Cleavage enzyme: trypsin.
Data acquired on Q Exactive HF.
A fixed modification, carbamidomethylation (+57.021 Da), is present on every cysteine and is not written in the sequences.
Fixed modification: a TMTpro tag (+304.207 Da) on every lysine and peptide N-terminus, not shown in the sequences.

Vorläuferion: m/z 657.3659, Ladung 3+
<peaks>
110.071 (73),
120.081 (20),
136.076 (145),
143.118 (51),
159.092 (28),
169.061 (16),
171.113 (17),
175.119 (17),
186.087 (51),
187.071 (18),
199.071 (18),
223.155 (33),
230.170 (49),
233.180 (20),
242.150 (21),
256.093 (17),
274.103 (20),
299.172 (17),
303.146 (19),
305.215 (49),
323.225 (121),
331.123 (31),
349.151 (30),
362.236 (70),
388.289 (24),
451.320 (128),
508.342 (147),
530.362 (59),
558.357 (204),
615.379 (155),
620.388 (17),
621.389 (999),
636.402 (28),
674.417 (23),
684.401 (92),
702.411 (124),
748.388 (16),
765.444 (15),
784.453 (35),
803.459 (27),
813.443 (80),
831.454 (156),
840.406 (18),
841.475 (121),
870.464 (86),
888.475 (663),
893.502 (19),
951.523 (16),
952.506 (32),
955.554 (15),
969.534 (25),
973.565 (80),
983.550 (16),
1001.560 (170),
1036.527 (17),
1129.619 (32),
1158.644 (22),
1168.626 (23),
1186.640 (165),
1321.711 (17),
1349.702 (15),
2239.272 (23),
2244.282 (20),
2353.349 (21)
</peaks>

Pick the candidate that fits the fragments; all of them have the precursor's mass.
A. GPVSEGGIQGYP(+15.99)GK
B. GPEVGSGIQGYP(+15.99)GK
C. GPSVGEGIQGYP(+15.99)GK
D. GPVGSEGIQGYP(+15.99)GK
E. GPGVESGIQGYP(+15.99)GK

D
The matched b and y ions number 14 for A, 13 for B, 14 for C, 16 for D and 14 for E.

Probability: 0.90
Ion assignments: {"136.076": "imm. Y", "143.118": "internal GI-CO", "169.061": "internal EG-H2O", "171.113": "internal GI", "186.087": "internal QG", "187.071": "internal EG", "242.150": "internal IQ", "256.093": "internal GSE-H2O", "274.103": "internal GSE", "299.172": "internal GIQ", "305.215": "tag ion", "331.123": "internal GSEG", "349.151": "internal QGY", "362.236": "b1", "451.320": "y1", "508.342": "y2", "530.362": "a3", "558.357": "b3", "615.379": "b4", "621.389": "y3", "674.417": "a5", "684.401": "b5-H2O", "702.411": "b5", "784.453": "y4", "803.459": "a6", "813.443": "b6-H2O", "831.454": "b6", "841.475": "y5", "870.464": "b7-H2O", "888.475": "b7", "952.506": "y6-NH3", "969.534": "y6", "973.565": "a8", "983.550": "b8-H2O", "1001.560": "b8", "1129.619": "b9", "1158.644": "a10", "1168.626": "b10-H2O", "1186.640": "b10", "1321.711": "a11", "1349.702": "b11"}